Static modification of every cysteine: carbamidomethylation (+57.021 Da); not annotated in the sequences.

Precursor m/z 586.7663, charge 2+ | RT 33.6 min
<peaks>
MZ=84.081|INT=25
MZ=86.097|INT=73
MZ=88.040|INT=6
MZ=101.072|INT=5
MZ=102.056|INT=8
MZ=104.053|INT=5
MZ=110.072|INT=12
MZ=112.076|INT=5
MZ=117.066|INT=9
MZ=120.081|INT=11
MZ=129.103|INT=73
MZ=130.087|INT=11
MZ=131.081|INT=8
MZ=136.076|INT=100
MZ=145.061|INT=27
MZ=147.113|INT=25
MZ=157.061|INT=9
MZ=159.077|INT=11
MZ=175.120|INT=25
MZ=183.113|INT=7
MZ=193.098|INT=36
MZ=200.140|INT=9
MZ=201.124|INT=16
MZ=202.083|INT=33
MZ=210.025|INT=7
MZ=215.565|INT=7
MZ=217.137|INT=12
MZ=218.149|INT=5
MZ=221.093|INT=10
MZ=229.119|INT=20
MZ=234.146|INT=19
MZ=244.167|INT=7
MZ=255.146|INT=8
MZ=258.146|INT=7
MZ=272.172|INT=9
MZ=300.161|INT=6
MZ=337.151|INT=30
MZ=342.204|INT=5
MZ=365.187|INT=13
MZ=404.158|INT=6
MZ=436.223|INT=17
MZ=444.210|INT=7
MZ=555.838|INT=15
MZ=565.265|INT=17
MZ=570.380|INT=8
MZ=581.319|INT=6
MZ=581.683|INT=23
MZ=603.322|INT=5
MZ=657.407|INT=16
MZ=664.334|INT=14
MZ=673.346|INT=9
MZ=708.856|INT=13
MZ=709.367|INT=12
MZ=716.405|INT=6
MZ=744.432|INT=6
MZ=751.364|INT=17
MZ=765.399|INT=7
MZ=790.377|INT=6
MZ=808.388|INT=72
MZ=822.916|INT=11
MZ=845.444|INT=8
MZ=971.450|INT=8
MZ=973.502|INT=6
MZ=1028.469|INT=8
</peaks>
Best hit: SGGYGSVEAMSK (confident)
Formula: C48H77N13O19S; Calculated mass: 1171.5179 Da; Precursor error: +0.1 ppm; Explained intensity: 49%
Identified fragments: 84.081: K-17 immonium, 102.056: E immonium, 104.053: M immonium, 117.066: a2, 129.103: y1-18, 130.087: y1-17, 136.076: Y immonium, 145.061: b2, 147.113: y1, 202.083: b3, 234.146: y2, 365.187: y3, 404.158: b5-18, 436.223: y4, 565.265: y5, 664.334: y6, 751.364: y7, 790.377: y8-18, 808.388: y8, 971.450: y9, 1028.469: y10

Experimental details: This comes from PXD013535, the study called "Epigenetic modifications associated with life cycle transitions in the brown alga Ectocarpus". Organism: Ectocarpus siliculosus. Experimental condition: strain: Ec32; material: histones from isolated nuclei; extract: acid-extracted histones, SDS-PAGE gel band, protease digest. The digestion used trypsin. The peptide ions were fragmented by HCD; the mass spectrometer was Q Exactive HF-X.